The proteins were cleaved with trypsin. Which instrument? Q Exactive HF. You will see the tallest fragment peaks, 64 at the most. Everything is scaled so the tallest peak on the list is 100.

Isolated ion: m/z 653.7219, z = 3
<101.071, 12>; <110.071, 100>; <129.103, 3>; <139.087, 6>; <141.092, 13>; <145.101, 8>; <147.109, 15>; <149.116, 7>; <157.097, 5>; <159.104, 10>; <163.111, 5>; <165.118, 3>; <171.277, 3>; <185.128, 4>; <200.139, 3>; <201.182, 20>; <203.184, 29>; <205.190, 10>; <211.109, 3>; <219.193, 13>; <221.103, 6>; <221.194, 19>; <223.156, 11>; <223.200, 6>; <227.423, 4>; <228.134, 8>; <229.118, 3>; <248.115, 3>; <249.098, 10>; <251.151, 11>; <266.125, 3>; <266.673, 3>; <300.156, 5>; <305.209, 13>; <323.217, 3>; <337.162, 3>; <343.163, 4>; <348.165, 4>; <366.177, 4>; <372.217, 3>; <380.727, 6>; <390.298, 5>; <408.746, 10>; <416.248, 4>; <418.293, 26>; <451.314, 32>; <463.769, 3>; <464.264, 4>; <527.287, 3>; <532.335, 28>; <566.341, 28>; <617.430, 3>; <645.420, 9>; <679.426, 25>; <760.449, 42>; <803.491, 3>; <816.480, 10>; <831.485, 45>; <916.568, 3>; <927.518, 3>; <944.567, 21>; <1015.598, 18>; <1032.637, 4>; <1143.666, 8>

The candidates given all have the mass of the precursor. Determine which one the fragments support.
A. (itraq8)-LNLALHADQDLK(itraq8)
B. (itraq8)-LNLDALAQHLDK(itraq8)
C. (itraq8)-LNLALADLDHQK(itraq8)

Candidate B.

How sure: 99%
Ion assignments: 101.071: Imm-Q, 110.071: Imm-H, 185.128: internal-AL, 200.139: internal-NL-CO, 223.156: internal-HL-CO, 228.134: internal-NL, 229.118: internal-LD, 251.151: internal-HL, 266.125: internal-QH, 300.156: internal-LDA, 305.209: whole tag, 337.162: internal-AQH, 366.177: internal-HLD, 390.298: a1+, 408.746: y4++, 418.293: b1+, 451.314: y1+, 463.769: y5-H2O++, 464.264: y5-NH3++, 532.335: b2+, 566.341: y2+, 617.430: a3+, 645.420: b3+, 679.426: y3+, 760.449: b4+, 803.491: a5+, 816.480: y4+, 831.485: b5+, 916.568: a6+, 927.518: y5-NH3+, 944.567: b6+, 1015.598: b7+, 1143.666: b8+